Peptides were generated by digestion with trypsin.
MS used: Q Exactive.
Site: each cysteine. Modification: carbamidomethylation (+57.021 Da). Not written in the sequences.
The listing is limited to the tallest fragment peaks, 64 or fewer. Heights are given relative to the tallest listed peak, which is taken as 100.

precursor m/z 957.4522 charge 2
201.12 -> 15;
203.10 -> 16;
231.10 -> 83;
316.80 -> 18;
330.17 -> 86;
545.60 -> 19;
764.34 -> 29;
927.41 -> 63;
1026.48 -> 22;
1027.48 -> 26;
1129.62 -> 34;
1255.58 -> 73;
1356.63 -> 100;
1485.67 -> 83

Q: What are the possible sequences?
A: TEVVETTQVYTEEETR (very strong)

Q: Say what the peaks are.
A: a2 (203.10); b2 (231.10); b3 (330.17); y6 (764.34); y7 (927.41); y8 (1026.48); y8+i (1027.48); y10 (1255.58); y11 (1356.63); y12 (1485.67)

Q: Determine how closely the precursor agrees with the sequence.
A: Computed m/z 957.4524, giving -0.2 ppm error.